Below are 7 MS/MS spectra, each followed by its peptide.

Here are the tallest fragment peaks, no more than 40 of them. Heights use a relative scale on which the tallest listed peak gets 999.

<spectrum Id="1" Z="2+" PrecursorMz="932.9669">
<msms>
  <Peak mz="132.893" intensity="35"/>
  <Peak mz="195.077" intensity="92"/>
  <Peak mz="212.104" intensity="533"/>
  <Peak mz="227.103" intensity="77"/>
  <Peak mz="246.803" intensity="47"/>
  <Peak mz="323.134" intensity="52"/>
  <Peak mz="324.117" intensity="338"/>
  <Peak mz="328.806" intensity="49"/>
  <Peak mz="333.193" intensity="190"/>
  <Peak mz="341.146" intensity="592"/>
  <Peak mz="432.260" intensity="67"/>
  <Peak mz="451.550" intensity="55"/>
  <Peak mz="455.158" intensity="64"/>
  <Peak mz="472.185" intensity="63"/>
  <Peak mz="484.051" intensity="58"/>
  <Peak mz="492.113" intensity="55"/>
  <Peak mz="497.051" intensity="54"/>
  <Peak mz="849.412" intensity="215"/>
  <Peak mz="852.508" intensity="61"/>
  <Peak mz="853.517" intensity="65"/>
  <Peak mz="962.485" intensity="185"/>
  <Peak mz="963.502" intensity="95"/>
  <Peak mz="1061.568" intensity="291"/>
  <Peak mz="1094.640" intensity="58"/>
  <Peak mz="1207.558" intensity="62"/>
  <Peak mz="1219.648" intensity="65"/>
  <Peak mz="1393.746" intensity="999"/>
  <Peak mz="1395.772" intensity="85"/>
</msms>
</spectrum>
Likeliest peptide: NPEMPSDIEHGILVWK
Chance of being right: 90%
Modified residues: none
Molecular formula: C84H129N21O25S
Bonds covered: 7 of 15
Fragment matches: y2 = 333.19 | y3 = 432.26 | y7 = 852.51 | y9 = 1094.64 | y12 = 1393.75 | b2 = 212.10 | b3 = 341.15 | b4 = 472.19 | b2-NH3 = 195.08 | b3-H2O = 323.13 | b3-NH3 = 324.12 | b4-NH3 = 455.16 | internal-PE = 227.10 | y7 isotope = 853.52

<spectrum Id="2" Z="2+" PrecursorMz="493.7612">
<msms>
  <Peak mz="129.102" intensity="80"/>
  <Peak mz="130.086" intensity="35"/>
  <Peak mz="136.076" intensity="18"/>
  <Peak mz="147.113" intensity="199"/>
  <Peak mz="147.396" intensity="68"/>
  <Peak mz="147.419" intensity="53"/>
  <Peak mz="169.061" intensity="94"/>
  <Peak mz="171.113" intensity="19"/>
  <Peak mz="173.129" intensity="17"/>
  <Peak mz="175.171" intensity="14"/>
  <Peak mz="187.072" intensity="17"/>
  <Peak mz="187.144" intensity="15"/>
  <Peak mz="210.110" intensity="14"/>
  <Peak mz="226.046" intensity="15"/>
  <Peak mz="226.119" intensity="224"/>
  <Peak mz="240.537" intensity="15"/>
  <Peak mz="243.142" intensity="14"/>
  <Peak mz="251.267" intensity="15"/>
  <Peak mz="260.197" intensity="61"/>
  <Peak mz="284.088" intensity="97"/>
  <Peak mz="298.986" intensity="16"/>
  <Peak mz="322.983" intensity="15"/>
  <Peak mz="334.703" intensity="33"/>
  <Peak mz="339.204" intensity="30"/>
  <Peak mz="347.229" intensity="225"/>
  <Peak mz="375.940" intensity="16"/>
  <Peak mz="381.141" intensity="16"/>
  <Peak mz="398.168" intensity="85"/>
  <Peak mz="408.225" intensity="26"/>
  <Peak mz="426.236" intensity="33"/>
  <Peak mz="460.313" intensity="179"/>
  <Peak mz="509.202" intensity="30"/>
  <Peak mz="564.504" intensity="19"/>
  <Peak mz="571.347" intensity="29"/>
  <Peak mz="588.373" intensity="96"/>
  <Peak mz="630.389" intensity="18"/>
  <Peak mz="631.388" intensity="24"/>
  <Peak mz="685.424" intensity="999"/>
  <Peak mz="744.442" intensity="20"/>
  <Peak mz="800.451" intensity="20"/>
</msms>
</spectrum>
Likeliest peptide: EGDPQLSLK
Chance of being right: 99%
Modified residues: none
Molecular formula: C42H71N11O16
Bonds covered: 7 of 8
Protein match: Inosine-5'-monophosphate dehydrogenase (LOC113508532, A0A7E5X472)
Fragment matches: y1 = 147.11 | y2 = 260.20 | y3 = 347.23 | y4 = 460.31 | y5 = 588.37 | y6 = 685.42 | y7 = 800.45 | b2 = 187.07 | y1-H2O = 129.10 | y1-NH3 = 130.09 | y5-NH3 = 571.35 | y6-NH3^2+ = 334.70 | b2-H2O = 169.06 | b3-H2O = 284.09 | b4-H2O = 381.14 | b5-H2O = 509.20 | internal-PQ = 226.12 | internal-PQL = 339.20 | internal-GDPQ = 398.17 | internal-PQLS = 426.24

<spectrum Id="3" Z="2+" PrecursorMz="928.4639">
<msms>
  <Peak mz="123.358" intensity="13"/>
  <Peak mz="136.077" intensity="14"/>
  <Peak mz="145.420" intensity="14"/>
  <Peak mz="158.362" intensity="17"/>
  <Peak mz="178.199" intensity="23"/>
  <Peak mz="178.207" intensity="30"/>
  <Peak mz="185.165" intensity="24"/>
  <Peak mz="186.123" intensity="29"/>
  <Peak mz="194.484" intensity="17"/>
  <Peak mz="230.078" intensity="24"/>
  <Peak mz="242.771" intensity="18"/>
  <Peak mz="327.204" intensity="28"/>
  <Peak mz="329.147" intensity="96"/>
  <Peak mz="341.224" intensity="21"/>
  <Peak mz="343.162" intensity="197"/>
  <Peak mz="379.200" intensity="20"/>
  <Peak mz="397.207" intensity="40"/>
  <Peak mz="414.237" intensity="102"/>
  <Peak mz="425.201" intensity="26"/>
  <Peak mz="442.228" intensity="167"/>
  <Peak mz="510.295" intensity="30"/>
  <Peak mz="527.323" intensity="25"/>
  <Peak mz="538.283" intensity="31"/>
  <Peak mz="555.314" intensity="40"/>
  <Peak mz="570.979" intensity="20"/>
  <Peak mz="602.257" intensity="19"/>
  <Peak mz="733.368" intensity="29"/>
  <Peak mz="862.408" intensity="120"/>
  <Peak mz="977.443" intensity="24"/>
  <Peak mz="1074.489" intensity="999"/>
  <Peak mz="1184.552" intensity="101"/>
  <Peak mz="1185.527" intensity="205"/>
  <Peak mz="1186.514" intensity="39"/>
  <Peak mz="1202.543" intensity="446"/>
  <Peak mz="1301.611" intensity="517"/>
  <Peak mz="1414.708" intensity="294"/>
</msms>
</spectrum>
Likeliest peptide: LDNVLVQPDEVQEAMR
Chance of being right: 99%
Modified residues: none
Molecular formula: C78H130N22O28S
Bonds covered: 8 of 15
Protein match: Uncharacterized protein F09G8.5 isoform X1 (LOC113500362, A0A7E5W8G7)
Fragment matches: y6 = 733.37 | y7 = 862.41 | y8 = 977.44 | y9 = 1074.49 | y10 = 1202.54 | y11 = 1301.61 | y12 = 1414.71 | b3 = 343.16 | b4 = 442.23 | b5 = 555.31 | y10-H2O = 1184.55 | y10-NH3 = 1185.53 | b4-NH3 = 425.20 | b5-NH3 = 538.28 | a4 = 414.24 | a5 = 527.32 | internal-DN = 230.08 | internal-NVL = 327.20 | internal-DNV = 329.15

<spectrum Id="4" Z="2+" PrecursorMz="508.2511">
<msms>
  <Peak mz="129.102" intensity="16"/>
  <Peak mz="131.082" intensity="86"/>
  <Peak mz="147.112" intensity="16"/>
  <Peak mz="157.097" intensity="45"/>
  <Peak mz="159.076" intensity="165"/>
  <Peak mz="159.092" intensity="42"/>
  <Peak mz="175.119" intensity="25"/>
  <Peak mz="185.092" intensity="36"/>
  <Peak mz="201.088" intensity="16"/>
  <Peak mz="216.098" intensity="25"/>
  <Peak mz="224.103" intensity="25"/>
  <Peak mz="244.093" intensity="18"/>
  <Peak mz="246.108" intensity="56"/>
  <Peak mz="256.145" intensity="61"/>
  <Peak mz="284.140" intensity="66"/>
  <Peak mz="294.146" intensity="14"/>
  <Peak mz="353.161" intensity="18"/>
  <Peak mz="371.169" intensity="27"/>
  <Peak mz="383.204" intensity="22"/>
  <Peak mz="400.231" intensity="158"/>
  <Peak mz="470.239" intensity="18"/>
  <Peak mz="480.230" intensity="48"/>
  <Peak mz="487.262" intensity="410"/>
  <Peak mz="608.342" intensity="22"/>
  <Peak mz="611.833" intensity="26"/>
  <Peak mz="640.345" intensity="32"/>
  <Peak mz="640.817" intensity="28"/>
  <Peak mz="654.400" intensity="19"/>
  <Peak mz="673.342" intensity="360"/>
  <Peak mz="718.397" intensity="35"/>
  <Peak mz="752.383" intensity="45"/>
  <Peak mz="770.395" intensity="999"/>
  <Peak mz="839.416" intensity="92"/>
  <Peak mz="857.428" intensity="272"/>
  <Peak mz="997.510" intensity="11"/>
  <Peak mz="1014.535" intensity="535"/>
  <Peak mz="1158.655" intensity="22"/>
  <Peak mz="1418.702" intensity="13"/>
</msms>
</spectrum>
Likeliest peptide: SASPWSPQR
Chance of being right: 99%
Modified residues: none
Molecular formula: C44H66N14O14
Bonds covered: 6 of 8
Protein match: Epsin-1 (LOC113492238, A0A7E5VAW3)
Fragment matches: y1 = 175.12 | y3 = 400.23 | y4 = 487.26 | y5 = 673.34 | y6 = 770.40 | y7 = 857.43 | b2 = 159.08 | b3 = 246.11 | y3-NH3 = 383.20 | y4-NH3 = 470.24 | y6-H2O = 752.38 | y7-H2O = 839.42 | a2 = 131.08 | internal-SP-CO = 157.10 | internal-SP = 185.09 | internal-PW-CO = 256.15 | internal-PW = 284.14 | internal-SPW-H2O = 353.16 | internal-SPW = 371.17 | Imm-W = 159.09

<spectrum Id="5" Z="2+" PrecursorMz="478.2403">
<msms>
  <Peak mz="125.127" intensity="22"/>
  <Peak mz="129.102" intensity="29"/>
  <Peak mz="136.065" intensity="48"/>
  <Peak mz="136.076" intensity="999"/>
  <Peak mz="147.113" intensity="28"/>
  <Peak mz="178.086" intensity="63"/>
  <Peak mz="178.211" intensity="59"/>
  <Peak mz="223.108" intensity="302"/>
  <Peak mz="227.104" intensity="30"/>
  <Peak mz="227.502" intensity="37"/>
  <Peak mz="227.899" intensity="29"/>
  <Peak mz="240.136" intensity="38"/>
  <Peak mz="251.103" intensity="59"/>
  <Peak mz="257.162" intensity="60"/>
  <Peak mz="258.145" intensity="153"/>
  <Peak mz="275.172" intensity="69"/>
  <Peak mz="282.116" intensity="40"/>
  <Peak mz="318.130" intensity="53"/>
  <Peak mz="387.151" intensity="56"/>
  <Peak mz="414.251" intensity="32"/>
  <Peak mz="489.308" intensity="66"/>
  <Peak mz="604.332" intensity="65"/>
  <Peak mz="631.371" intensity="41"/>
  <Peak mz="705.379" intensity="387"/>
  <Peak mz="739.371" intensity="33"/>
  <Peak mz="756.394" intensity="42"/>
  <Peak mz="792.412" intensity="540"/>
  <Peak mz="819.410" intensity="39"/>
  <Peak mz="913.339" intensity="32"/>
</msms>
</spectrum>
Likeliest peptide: YSTDTIQK
Chance of being right: 99%
Modified residues: none
Molecular formula: C41H66N10O16
Bonds covered: 6 of 7
Protein match: PHD and RING finger domain-containing protein 1-like (LOC113500189, A0A7E5W7U6)
Fragment matches: y1 = 147.11 | y2 = 275.17 | y4 = 489.31 | y5 = 604.33 | y6 = 705.38 | y7 = 792.41 | b2 = 251.10 | y1-H2O = 129.10 | y2-H2O = 257.16 | y2-NH3 = 258.15 | a2 = 223.11 | internal-TDT = 318.13 | Imm-Y = 136.08

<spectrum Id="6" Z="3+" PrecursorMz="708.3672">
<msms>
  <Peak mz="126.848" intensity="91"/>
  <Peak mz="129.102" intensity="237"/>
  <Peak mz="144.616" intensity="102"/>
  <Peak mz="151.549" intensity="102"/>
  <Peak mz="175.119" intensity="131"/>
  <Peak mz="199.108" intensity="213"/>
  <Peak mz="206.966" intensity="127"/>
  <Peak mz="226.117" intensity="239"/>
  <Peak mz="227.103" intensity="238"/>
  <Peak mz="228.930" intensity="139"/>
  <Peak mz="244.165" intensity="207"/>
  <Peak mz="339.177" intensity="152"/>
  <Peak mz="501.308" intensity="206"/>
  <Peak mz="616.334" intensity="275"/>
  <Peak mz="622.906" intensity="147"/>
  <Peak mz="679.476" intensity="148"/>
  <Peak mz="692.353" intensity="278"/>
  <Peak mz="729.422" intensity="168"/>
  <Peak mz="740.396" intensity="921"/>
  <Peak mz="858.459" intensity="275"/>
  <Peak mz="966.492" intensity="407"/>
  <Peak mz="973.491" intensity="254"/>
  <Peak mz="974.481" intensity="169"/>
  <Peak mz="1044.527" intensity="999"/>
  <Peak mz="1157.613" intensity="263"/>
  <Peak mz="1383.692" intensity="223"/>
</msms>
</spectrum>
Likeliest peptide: KKEEPQPELADEIDEKPK
Chance of being right: 99%
Modified residues: none
Molecular formula: C92H151N23O34
Bonds covered: 10 of 17
Protein match: Elongation factor 1-gamma (LOC113496222, A0A7E5VSE4)
Fragment matches: y2 = 244.17 | y4 = 501.31 | y5 = 616.33 | y6 = 729.42 | y7 = 858.46 | y8 = 973.49 | y9 = 1044.53 | y10 = 1157.61 | y12 = 1383.69 | y12^2+ = 692.35 | b2^2+ = 129.10 | b6 = 740.40 | b8 = 966.49 | internal-EP-CO = 199.11 | internal-PQ = 226.12 | internal-EP = 227.10

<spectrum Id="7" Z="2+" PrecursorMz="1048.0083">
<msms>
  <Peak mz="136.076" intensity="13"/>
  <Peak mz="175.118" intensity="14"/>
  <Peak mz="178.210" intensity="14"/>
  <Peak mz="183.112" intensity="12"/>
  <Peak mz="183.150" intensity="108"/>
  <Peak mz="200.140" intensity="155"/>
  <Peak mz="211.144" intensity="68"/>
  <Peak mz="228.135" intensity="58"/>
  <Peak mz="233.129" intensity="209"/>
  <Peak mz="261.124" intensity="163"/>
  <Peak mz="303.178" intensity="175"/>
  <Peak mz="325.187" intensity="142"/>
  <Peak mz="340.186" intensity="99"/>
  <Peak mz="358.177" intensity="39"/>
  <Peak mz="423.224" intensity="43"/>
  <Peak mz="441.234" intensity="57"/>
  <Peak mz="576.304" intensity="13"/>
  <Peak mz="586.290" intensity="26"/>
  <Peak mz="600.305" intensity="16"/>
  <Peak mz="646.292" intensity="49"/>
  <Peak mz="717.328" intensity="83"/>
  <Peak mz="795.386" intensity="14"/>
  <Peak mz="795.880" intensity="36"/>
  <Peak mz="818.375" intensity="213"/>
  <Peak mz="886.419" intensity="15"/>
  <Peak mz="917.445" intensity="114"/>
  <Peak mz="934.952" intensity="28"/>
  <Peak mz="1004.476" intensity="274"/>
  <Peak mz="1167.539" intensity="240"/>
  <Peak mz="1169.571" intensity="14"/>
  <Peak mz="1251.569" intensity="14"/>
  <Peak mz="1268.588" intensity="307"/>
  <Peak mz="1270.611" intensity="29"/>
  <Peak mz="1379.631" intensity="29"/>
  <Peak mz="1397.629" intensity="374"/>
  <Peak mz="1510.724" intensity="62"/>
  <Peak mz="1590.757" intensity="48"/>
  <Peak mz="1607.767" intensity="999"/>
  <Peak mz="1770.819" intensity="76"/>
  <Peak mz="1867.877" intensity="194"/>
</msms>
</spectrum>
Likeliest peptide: NLPYPIETYSVTANNDQR
Chance of being right: 99%
Modified residues: none
Molecular formula: C91H139N25O32
Bonds covered: 14 of 17
Protein match: Protein DPCD (LOC113498350, A0A7E5W0M9)
Fragment matches: y1 = 175.12 | y2 = 303.18 | y5 = 646.29 | y6 = 717.33 | y7 = 818.38 | y8 = 917.45 | y9 = 1004.48 | y10 = 1167.54 | y11 = 1268.59 | y12 = 1397.63 | y13 = 1510.72 | y14 = 1607.77 | y15 = 1770.82 | y16 = 1867.88 | b2 = 228.14 | b3 = 325.19 | y11-NH3 = 1251.57 | y12-H2O = 1379.63 | y14-H2O^2+ = 795.39 | y14-NH3^2+ = 795.88 | a2 = 200.14 | internal-LP-CO = 183.15 | internal-LP = 211.14 | internal-PY-CO = 233.13 | internal-PY = 261.12 | internal-PIE = 340.19 | internal-PYP = 358.18 | internal-PIET = 441.23 | internal-PYPIE = 600.31 | Imm-Y = 136.08

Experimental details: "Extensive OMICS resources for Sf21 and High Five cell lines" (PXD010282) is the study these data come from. Species listed for the study: Spodoptera frugiperda and Trichoplusia ni. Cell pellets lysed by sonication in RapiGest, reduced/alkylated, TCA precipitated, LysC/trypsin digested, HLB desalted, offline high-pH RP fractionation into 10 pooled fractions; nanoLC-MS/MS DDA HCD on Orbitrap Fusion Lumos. Digestion protease: trypsin. Multiply charged fragments may be listed at their singly charged m/z, since the data were charge-deconvoluted.